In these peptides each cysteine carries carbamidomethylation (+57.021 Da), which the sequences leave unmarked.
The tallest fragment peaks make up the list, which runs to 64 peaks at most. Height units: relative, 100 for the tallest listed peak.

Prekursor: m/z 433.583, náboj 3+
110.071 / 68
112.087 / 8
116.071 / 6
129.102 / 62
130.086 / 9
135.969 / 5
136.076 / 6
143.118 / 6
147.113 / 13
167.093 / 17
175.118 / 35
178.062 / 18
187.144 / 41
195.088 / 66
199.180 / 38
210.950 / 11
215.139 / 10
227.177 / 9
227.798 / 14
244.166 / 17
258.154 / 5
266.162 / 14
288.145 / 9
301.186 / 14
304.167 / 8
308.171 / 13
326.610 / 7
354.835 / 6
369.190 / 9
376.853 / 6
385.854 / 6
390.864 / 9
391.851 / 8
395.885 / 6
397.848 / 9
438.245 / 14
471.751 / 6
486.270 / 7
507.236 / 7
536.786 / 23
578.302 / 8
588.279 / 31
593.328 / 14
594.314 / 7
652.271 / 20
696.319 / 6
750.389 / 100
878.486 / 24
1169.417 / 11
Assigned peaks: 147.113: y1 +K, 244.166: y2 +P, 301.186: y3 +G, 438.245: y4 +H, 750.389: y7 +PSQ, 878.486: y8 +K, 536.786: y10^2+ +GH, 593.328: y11^2+ +L, 395.885: y11^3+, 227.177: b2 +LL, 129.102: y1-H2O, 130.086: y1-NH3, 199.180: a2, 308.171: internal LGH, 110.071: Imm-H
Best candidate: LLGHKPSQHGPK
Certainty: 99%
Elemental formula: C58H95N19O15; Calculated monoisotopic mass: 1297.7255 Da; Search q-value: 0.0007; Protein match: Ubiquitin carboxyl-terminal hydrolase 30 (Usp30, Q3UN04); Organism: Mus musculus; Precursor neutral mass: 1297.727 Da

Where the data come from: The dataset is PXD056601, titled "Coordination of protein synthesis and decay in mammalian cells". In terms of species, the sample is from Mus musculus. Digest: trypsin. Run on Orbitrap Exploris 480, fragmented with HCD.